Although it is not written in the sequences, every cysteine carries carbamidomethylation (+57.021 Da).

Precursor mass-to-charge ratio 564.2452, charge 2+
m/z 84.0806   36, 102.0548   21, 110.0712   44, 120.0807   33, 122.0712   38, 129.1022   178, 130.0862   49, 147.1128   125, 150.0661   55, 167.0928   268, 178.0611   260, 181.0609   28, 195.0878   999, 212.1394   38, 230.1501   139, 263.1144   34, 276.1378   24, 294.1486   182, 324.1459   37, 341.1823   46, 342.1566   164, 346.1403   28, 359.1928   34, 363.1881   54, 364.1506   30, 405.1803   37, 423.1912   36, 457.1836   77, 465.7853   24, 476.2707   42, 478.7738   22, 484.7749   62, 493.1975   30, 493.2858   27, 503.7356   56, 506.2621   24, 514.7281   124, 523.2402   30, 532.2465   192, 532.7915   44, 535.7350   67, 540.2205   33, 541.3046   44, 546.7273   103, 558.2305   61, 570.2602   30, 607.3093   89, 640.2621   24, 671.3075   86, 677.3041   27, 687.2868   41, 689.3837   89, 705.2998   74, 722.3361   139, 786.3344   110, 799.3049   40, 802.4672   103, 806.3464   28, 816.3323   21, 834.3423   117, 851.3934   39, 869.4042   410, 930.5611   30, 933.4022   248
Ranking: {"GHFDTFEM[Oxidation]K": "high, 99%"}
Modified residues: oxidation on M8 | Molecular formula: C50H70N12O16S | Calculated monoisotopic mass: 1126.4753 Da | Matched intensity: 75% | Backbone bonds with an ion: 8 of 8 | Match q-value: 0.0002 | Termini: one end was not made by the enzyme | Residues the ladder does not order: none
Assignments: [(84.0806, "immonium K-NH3"), (102.0548, "immonium E"), (110.0712, "immonium H"), (120.0807, "immonium F"), (129.1022, "y1-H2O"), (130.0862, "y1-NH3"), (147.1128, "y1"), (167.0928, "a2"), (195.0878, "b2"), (230.1501, "y2-CH4SO"), (276.1378, "y2-H2O"), (294.1486, "y2"), (324.1459, "b3-H2O"), (342.1566, "b3"), (346.1403, "internal-FDT-H2O"), (359.1928, "y3-CH4SO"), (364.1506, "internal-FDT"), (405.1803, "y3-H2O"), (423.1912, "y3"), (457.1836, "b4"), (503.7356, "y8-CH4SO++"), (506.2621, "y4-CH4SO"), (532.2465, "precursor-CH4SO++"), (535.7350, "y8++"), (540.2205, "b5-H2O"), (558.2305, "b5"), (570.2602, "y4"), (607.3093, "y5-CH4SO"), (671.3075, "y5"), (677.3041, "a6"), (687.2868, "b6-H2O"), (705.2998, "b6"), (722.3361, "y6-CH4SO"), (786.3344, "y6"), (806.3464, "a7"), (816.3323, "b7-H2O"), (834.3423, "b7"), (869.4042, "y7-CH4SO"), (933.4022, "y7")]

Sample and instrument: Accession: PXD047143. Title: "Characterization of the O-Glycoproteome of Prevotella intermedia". The sample was sourced from Prevotella intermedia ATCC 25611 = DSM 20706. Sample details: strain: ATCC 25611. Digestion protease: trypsin. Instrument | Orbitrap Fusion Lumos.